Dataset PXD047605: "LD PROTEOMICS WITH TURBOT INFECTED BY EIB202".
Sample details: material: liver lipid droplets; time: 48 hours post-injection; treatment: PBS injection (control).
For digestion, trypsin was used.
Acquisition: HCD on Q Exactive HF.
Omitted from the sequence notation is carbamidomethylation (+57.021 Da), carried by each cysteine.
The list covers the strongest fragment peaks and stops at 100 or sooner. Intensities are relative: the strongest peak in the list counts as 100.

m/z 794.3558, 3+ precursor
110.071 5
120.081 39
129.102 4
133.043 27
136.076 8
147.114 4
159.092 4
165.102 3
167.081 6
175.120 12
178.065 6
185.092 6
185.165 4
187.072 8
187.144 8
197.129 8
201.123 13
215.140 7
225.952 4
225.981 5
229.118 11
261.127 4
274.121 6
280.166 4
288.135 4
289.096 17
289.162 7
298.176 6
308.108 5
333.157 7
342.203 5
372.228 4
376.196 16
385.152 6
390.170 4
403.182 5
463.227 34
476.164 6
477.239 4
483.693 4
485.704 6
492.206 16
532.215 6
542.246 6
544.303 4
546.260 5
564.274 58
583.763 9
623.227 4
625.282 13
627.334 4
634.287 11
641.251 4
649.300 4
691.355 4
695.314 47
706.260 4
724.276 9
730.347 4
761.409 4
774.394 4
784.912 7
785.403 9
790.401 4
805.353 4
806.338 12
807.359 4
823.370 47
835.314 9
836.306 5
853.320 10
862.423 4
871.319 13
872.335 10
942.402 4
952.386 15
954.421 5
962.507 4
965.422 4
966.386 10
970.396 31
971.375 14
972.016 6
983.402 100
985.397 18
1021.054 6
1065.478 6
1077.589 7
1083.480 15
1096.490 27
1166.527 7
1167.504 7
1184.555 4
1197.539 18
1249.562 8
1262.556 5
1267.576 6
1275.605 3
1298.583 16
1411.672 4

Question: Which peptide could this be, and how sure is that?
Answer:
1) EGFCFTEVLTTLCQMTSSNR	near certain, 99%

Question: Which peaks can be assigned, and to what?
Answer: F immonium at 120.081, C(cam) immonium at 133.043, y1+ at 175.120, b2+ at 187.072, int LT-CO at 187.144, int LT-H2O at 197.129, int EV-CO at 201.123, int LT at 215.140, int EV at 229.118, int LC at 274.121, int CQ at 289.096, y2+ at 289.162, int FC at 308.108, int EVL at 342.203, y3+ at 376.196, y7-H2O++ at 403.182, y4+ at 463.227, b4-H2O+ at 476.164, int FTEV at 477.239, y8-NH3++ at 483.693, y8++ at 492.206, y5-H2O+ at 546.260, y5+ at 564.274, b5-H2O+ at 623.227, y6+ at 695.314, b6-H2O+ at 724.276, y7-H2O+ at 805.353, y7-NH3+ at 806.338, y7+ at 823.370, b7-H2O+ at 853.320, b7+ at 871.319, a8+ at 942.402, b8-H2O+ at 952.386, y8-NH3+ at 966.386, b8+ at 970.396, y8+ at 983.402, b9-H2O+ at 1065.478, b9+ at 1083.480, y9+ at 1096.490, b10-H2O+ at 1166.527, y10+ at 1197.539, b11-H2O+ at 1267.576, y11+ at 1298.583, y12+ at 1411.672

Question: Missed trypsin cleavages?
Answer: No site was missed.

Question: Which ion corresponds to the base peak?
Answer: m/z 983.402 = y8+; the last 8 residues (CQMTSSNR), charge 1+.